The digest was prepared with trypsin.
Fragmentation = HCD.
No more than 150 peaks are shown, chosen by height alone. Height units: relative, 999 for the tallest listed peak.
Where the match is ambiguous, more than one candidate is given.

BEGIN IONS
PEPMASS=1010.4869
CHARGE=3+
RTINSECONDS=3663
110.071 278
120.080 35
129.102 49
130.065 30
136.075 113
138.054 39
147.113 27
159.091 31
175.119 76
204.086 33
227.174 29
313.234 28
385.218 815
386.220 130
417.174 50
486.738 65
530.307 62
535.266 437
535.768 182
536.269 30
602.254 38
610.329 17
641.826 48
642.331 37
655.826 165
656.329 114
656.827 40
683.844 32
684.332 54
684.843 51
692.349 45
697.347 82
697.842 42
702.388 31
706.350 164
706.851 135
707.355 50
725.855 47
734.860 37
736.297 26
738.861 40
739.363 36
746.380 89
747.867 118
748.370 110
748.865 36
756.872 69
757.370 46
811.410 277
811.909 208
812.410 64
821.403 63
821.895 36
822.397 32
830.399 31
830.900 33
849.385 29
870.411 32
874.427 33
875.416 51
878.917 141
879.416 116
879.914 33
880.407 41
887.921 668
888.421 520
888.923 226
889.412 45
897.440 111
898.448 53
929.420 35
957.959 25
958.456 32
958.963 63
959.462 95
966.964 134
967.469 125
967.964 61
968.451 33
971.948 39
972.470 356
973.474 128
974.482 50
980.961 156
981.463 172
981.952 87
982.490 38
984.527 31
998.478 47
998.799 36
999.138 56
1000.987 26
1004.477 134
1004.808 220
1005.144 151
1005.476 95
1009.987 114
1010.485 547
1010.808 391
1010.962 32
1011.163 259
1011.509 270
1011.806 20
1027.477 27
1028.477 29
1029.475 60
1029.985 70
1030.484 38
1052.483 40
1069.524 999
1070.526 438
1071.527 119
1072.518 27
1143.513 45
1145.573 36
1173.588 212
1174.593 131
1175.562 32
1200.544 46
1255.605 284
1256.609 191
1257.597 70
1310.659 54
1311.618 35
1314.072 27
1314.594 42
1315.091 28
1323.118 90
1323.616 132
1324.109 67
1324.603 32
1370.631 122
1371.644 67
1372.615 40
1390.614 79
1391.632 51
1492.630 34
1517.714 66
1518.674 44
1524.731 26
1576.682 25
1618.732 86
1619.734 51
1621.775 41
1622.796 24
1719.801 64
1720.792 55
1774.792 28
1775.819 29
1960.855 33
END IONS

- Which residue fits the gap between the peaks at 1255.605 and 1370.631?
  The gap comes to 115.026. The residue that fits is aspartate (D), residue mass 115.027.

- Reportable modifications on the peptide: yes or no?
  No.

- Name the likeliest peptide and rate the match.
  RIDPQTGEIYHTTFDWPPESEIQNR
Posterior probability: 0.99

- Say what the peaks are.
  1069.52 -> y9+ | 385.22 -> b3+ | 887.92 -> b15++ | 1010.49 -> precursor+++ | 888.42 -> b15++ iso1 | 1070.53 -> y9+ iso1 | 535.27 -> y9++ | 972.47 -> y8+ | 1255.61 -> y10+ | 110.07 -> imm H | 888.92 -> b15++ iso2 | 1004.81 -> precursor-H2O+++ iso1 | 1173.59 -> b10+ | 1256.61 -> y10+ iso1 | 535.77 -> y9++ iso1 | 981.46 -> b16++ iso1 | 655.83 -> b11++ | 706.35 -> b12++ | 980.96 -> b16++ | 1005.14 -> precursor-H2O+++ iso2 | 878.92 -> b15-H2O++ | 706.85 -> b12++ iso1 | 1004.48 -> precursor-H2O+++ | 1323.62 -> y22++ iso1 | 1174.59 -> b10+ iso1 | 386.22 -> b3+ iso1 | 973.47 -> y8+ iso1 | 1370.63 -> y11+ | 1071.53 -> y9+ iso2 | 747.87 -> b13-H2O++ | 879.42 -> b15-H2O++ iso1 | 656.33 -> b11++ iso1 | 136.08 -> imm Y | 897.44 -> b8+ | 748.37 -> b13-H2O++ iso1 | 1005.48 -> precursor-H2O+++ iso3 | 1323.12 -> y22++ | 746.38 -> y6+ | 1618.73 -> y13+ | 697.35 -> b12-H2O++ | 175.12 -> y1+ | 756.87 -> b13++ | 1324.11 -> y22++ iso2 | 1371.64 -> y11+ iso1 | 1517.71 -> y12+ | 486.74 -> y8++ | 1719.80 -> y14+ | 821.40 -> b14-H2O++ | 530.31 -> y4+ | 1720.79 -> y14+ iso1 | 1310.66 -> b11+ | 898.45 -> b8+ iso1 | 1619.73 -> y13+ iso1 | 875.42 -> y7+ | 974.48 -> y8+ iso2 | 707.36 -> b12++ iso2 | 757.37 -> b13++ iso1 | 697.84 -> b12-H2O++ iso1 | 1314.59 -> y22-NH3++ | 880.41 -> b8-NH3+ | 656.83 -> b11++ iso2 | 971.95 -> b16-H2O++ | 821.90 -> b14-NH3++ | 748.87 -> b13-H2O++ iso2 | 120.08 -> imm F | 830.90 -> b14++ iso1 | 879.91 -> b15-H2O++ iso2 | 1324.60 -> y22++ iso3 | 822.40 -> b14-NH3++ iso1 | 830.40 -> b14++ | 159.09 -> imm W | 536.27 -> y9++ iso2 | 1315.09 -> y22-NH3++ iso1 | 610.33 -> b5+